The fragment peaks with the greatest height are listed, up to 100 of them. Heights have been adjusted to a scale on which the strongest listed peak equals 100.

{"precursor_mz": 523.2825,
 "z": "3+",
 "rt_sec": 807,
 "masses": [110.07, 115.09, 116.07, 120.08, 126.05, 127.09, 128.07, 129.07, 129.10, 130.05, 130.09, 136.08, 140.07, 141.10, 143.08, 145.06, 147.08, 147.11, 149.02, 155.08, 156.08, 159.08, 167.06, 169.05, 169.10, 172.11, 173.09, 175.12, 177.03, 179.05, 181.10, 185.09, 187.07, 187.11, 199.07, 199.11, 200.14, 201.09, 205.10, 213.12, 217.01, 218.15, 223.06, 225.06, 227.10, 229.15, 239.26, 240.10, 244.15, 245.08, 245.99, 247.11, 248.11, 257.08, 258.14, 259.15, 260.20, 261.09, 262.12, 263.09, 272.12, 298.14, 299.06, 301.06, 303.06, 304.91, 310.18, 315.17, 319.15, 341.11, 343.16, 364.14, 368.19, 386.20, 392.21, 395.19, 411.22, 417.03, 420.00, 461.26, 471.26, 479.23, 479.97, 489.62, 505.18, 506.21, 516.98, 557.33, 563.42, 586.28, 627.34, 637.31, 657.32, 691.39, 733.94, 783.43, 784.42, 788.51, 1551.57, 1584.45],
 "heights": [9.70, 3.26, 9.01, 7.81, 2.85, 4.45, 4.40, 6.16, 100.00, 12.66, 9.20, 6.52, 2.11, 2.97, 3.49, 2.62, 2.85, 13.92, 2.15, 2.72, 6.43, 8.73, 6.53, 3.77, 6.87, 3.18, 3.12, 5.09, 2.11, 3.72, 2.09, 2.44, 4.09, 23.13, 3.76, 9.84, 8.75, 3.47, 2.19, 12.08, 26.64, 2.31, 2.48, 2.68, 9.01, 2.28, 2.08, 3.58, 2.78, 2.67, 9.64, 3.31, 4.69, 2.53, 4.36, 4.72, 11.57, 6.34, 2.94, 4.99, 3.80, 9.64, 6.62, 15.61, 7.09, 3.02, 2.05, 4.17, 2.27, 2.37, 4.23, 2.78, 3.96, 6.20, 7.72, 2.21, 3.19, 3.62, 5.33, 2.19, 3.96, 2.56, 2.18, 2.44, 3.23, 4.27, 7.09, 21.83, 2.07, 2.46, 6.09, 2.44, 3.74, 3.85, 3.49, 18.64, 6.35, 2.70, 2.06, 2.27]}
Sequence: DAKAAEAKPEPAEIK - 0.99
Mods: none
Monoisotopic mass: 1566.8253 Da
Precursor error: +0.2 ppm
Bonds covered: 9 of 14
From protein: Uncharacterized protein (HERILL_LOCUS12798, A0A7R8YZB4)
Location: 232-246
Taxon: Hermetia illucens
Observed mass: 1566.826 Da
Stretches of unproven order: D1-A2, A5-E6, P9-E10, P11-E13
Ions assigned: 147.11: y1 +K, 260.20: y2 +I, 557.33: y5 +PAE, 783.43: y7 +PE, 392.21: y7^2, 627.34: y12^2, 691.39: y13^2 +K, 187.07: b2 +DA, 315.17: b3 +K, 386.20: b4 +A, 586.28: b6 +AE, 657.32: b7 +A, 129.10: y1-18, 130.09: y1-17, 298.14: b3-17, 368.19: b4-18, 185.09: b4-17^2, 159.08: a2, 784.42: precursor^2, 272.12: internal-AAE, 343.16: internal-AAEA, 395.19: internal-PEPA, 411.22: internal-PAEI

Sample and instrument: The sample comes from Hermetia illucens. The sample: material: whole larvae; time: fifth-instar larvae, 24 h after challenge; treatment: untreated control; extract: 8 M urea lysate, ultrafiltration filtrate (peptides). The peptides were not produced by a protease digestion step. Fragmentation: HCD; instrument: Q Exactive HF-X.